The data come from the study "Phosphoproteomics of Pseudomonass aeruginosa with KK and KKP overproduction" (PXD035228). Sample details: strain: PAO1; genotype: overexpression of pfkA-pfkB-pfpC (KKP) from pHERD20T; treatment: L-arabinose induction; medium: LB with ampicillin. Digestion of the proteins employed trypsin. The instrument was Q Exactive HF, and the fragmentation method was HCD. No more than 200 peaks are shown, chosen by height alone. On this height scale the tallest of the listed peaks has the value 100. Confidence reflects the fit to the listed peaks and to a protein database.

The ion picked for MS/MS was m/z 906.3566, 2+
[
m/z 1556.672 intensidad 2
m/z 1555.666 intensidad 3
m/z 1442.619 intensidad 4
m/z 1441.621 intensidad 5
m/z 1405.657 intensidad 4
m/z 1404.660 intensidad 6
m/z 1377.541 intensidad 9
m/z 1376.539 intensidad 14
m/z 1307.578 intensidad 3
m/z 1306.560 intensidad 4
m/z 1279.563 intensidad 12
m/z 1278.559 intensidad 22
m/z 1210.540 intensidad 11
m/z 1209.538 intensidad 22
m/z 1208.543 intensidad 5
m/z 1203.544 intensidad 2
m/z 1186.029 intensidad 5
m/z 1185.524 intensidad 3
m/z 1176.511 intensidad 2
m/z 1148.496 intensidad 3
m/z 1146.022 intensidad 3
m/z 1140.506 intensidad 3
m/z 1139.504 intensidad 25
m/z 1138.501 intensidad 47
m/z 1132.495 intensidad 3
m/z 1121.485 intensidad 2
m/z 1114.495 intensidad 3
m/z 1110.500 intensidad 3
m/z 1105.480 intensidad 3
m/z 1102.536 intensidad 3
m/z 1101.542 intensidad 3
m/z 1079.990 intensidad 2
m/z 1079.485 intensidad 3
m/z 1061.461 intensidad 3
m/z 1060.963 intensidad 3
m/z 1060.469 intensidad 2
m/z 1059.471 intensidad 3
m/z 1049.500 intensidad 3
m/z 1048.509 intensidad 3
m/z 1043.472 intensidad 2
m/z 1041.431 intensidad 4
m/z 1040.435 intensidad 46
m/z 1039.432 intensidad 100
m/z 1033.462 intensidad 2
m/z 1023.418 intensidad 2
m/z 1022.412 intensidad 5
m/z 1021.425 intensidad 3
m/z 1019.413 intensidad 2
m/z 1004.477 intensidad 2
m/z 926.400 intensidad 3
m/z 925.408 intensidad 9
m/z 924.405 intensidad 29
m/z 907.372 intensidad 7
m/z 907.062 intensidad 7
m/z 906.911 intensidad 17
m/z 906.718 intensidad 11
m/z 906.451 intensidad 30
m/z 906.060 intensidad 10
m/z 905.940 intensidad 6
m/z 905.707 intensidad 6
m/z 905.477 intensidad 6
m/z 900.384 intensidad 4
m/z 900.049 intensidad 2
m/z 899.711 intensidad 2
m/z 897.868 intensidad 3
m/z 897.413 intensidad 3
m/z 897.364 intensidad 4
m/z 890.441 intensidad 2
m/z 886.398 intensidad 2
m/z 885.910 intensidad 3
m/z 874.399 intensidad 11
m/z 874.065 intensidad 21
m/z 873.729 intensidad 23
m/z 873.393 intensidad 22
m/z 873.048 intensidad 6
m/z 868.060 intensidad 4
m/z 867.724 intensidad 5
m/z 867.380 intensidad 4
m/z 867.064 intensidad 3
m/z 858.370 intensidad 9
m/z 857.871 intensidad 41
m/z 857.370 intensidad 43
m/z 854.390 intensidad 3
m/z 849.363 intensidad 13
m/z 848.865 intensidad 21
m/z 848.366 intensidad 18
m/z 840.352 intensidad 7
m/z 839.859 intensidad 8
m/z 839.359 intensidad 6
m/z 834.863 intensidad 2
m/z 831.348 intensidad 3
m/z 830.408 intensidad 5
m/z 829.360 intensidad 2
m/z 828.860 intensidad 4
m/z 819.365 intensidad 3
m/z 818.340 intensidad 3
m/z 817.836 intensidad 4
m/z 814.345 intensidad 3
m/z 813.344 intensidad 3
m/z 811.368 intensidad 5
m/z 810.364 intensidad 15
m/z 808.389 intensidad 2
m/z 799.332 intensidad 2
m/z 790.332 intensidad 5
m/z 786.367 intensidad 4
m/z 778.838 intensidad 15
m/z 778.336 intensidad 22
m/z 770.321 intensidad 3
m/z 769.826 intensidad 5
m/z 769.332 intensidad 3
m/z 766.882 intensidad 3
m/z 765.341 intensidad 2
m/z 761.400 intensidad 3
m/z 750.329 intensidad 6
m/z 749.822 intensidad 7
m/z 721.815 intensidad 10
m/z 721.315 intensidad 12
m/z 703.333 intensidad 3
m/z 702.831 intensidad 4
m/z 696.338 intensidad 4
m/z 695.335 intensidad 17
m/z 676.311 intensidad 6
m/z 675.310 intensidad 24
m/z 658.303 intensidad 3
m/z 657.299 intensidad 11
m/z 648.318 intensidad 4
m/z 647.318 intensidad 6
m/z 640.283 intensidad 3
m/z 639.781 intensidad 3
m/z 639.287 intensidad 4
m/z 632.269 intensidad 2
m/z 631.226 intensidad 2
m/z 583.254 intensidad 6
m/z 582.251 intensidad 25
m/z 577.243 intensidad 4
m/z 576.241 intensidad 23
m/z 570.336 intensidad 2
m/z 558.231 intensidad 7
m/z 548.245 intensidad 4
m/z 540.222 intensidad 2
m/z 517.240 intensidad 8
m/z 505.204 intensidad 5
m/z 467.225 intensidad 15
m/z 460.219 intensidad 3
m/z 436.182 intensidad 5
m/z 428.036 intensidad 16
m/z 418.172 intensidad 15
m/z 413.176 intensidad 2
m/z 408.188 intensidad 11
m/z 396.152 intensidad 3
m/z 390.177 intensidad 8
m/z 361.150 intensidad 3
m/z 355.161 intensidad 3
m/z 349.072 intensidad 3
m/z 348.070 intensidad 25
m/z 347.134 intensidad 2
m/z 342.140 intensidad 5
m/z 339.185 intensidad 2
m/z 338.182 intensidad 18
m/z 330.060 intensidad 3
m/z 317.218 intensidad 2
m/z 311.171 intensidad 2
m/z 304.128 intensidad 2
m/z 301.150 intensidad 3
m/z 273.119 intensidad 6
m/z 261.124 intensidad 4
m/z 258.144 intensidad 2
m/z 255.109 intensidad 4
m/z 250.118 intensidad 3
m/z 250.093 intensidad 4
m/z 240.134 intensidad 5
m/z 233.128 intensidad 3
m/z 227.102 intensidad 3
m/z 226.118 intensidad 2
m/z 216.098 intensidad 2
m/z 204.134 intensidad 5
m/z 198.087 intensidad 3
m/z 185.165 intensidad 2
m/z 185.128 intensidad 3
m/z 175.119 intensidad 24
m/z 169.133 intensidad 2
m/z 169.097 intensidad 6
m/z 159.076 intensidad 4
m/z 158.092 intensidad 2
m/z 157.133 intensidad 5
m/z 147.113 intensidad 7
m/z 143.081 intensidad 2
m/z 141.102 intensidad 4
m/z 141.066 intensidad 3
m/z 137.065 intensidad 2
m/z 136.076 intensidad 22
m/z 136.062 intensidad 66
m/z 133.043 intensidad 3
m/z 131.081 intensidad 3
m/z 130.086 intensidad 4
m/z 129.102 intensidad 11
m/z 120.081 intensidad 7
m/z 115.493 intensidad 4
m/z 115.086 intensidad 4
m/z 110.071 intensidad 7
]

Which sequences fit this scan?
GTGGYS(+79.97)AVDNDIDEYR
Match confidence: almost certain

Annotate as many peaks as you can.
y1 175.119; y2 338.182; y3 467.225; y4 582.251; y5 695.335; y6 810.364; y7 924.405; y8 1039.432; y9 1138.501; y10 1209.538; y11 1376.539; b2 159.076; b3 216.098; b4 273.119; b5 436.182; y1-NH3 158.092; y8-H2O 1021.425; y8-NH3 1022.412; y11-H3PO4 1278.559; y11-H3PO4(2+) 639.781; y12-H3PO4 1441.621; y12-H3PO4(2+) 721.315; y13-H3PO4(2+) 749.822; y14-H3PO4 1555.666; y14-H3PO4(2+) 778.336; y15-H3PO4(2+) 828.860; b2-H2O 141.066; b3-H2O 198.087; b4-H2O 255.109; b5-H2O 418.172; b6-H3PO4 505.204; b7-H3PO4 576.241; b8-H3PO4 675.310; b9-H3PO4 790.332; b11-H3PO4 1019.413; b12-H3PO4 1132.495; a2 131.081; a5 408.188; p-H3PO4(2+) 857.370; Y immonium 136.076; y2 iso1 339.185; b7-H3PO4 iso1 577.243; y4 iso1 583.254; y11-H3PO4(2+) iso1 640.283; b8-H3PO4 iso1 676.311; y5 iso1 696.338; y12-H3PO4(2+) iso1 721.815; y13-H3PO4(2+) iso1 750.329; y14-H3PO4(2+) iso1 778.838; y6 iso1 811.368; y15-H3PO4(2+) iso1 829.360; p-H3PO4(2+) iso1 857.871; p-H3PO4(2+) iso2 858.370; y7 iso1 925.408; y8-NH3 iso1 1023.418; y8 iso1 1040.435; y8 iso2 1041.431; y9 iso1 1139.504; y9 iso2 1140.506; y10 iso1 1210.540; y11-H3PO4 iso1 1279.563; y11 iso1 1377.541; y12-H3PO4 iso1 1442.619; y14-H3PO4 iso1 1556.672